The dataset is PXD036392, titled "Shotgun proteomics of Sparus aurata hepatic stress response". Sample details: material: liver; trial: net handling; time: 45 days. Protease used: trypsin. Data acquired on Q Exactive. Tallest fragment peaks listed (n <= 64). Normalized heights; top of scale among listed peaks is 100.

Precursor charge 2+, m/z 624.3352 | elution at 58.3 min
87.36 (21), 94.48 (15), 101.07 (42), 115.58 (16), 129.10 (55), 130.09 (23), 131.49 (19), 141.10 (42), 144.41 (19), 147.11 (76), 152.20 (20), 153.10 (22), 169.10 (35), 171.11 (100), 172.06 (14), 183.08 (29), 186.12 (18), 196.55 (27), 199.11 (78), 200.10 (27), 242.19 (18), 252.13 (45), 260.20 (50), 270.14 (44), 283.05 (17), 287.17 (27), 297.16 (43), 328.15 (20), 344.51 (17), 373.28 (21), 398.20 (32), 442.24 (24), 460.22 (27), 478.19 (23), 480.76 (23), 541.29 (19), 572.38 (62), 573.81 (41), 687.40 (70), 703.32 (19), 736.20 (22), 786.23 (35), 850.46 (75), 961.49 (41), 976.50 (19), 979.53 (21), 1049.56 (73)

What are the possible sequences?
TPAQYDAQLLK
How sure: 0.99

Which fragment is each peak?
mz,ion
171.11,a2+
199.11,b2+
147.11,y1+
850.46,y7+
1049.56,y9+
687.40,y6+
572.38,y5+
129.10,y1-H2O+
260.20,y2+
252.13,b3-H2O+
270.14,b3+
297.16,int. PAQ
141.10,int. PA-CO
101.07,imm(Q)
573.81,y10++
961.49,y8-NH3+
169.10,int. PA
398.20,b4+
460.22,int. PAQY
200.10,int. AQ
480.76,y8-H2O++
478.19,int. AQYD
130.09,y1-NH3+
373.28,y3+
242.19,y2-H2O+

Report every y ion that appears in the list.
y1, y2, y3, y5, y6, y7, y9 and y10.

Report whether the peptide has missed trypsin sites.
No.